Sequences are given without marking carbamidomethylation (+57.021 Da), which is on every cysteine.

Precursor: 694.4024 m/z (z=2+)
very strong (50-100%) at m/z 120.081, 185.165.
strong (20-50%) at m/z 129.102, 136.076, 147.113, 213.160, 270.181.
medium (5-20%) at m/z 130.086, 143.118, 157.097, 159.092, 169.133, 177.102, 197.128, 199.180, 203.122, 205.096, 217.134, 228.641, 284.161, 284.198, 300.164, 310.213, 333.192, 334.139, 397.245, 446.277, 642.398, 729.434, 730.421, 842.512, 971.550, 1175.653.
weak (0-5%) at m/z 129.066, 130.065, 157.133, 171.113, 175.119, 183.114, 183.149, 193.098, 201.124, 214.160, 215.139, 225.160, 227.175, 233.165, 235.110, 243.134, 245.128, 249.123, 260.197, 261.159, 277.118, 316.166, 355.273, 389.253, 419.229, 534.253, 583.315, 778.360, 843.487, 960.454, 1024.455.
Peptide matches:
  IVGFELSPVLWK | high
Mods: none | Chemical formula: C69H106N14O16 | Calculated monoisotopic mass: 1386.7911 Da | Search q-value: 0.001 | Measured neutral mass: 1386.790 Da
Fragment annotation: 147.113: y1 | 333.192: y2 | 446.277: y3 | 642.398: y5 | 729.434: y6 | 842.512: y7 | 971.550: y8 | 1175.653: y10 | 213.160: b2 | 270.181: b3 | 129.102: y1-H2O | 130.086: y1-NH3 | 316.166: y2-NH3 | 185.165: a2 | 157.097: internal VG | 169.133: internal PV-CO | 177.102: internal GF-CO | 183.114: internal LS-H2O | 197.128: internal PV | 201.124: internal LS | 205.096: internal GF | 215.139: internal EL-CO | 243.134: internal EL | 249.123: internal FE-CO | 277.118: internal FE | 284.161: internal SPV | 310.213: internal PVL | 334.139: internal GFE | 397.245: internal LSPV | 120.081: F immonium | 159.092: W immonium

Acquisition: Proteolysis: trypsin. Measured on Q Exactive HF (HCD).